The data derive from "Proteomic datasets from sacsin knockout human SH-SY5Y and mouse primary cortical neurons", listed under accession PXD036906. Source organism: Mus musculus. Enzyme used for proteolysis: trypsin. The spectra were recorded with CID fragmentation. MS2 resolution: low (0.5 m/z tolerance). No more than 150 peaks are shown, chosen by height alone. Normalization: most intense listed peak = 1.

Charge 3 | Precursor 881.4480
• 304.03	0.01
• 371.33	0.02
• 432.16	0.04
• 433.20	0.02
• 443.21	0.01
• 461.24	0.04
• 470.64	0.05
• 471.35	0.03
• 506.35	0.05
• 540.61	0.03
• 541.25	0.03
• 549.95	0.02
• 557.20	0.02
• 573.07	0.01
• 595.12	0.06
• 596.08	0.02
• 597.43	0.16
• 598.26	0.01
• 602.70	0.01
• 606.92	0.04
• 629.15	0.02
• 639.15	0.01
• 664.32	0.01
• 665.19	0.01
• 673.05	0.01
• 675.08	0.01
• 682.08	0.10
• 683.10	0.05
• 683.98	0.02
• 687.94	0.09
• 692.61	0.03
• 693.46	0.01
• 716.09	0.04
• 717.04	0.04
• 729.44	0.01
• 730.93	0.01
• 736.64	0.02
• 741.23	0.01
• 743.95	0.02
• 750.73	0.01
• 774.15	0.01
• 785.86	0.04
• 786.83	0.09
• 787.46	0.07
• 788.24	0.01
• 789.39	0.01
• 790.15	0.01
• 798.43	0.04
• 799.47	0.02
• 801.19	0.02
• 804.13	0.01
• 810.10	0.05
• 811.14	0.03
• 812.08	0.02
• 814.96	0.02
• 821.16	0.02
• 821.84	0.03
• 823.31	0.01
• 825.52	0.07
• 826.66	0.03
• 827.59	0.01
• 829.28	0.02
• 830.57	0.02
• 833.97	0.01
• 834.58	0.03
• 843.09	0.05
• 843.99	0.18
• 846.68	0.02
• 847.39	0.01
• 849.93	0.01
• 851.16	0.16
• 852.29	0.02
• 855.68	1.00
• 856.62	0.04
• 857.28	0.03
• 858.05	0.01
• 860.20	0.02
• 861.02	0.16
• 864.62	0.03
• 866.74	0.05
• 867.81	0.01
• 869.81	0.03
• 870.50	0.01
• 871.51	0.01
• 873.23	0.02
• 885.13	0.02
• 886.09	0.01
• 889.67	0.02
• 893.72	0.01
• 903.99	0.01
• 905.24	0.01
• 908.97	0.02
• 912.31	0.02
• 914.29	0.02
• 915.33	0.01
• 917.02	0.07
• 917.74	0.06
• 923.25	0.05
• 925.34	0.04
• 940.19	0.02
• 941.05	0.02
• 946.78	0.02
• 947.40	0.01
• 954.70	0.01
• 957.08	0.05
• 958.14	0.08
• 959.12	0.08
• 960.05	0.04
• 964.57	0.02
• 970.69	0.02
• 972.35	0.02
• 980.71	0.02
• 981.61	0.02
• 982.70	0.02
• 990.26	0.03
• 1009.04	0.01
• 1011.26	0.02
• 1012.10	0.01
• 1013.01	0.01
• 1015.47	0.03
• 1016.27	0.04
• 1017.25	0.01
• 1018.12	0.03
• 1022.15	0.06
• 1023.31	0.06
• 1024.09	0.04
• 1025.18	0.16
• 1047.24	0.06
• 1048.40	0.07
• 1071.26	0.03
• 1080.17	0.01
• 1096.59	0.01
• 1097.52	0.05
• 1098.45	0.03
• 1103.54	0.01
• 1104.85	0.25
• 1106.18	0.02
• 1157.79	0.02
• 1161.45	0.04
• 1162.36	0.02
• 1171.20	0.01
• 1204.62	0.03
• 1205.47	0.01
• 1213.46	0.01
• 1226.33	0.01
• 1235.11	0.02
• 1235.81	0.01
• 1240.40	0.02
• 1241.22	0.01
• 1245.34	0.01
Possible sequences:
#1 [TMT6plex]-SGSPGTPAYPLSDLLFQSYQER (0.90)
Modified residues: a TMT 6/10/11-plex tag on the N-terminus | Chemical formula: C116[13C]4H181N28[15N]O38 | Precursor mass error: -0.2 ppm | Share of listed intensity explained: 9% | Cleavages seen: 7 of 21
Assigned peaks:
432.16 y3
595.12 y4
596.08 y4 M+1
682.08 y5
683.10 y5 M+1
716.09 b6
786.83 b14++
810.10 y6
811.14 y6 M+1
1047.24 b9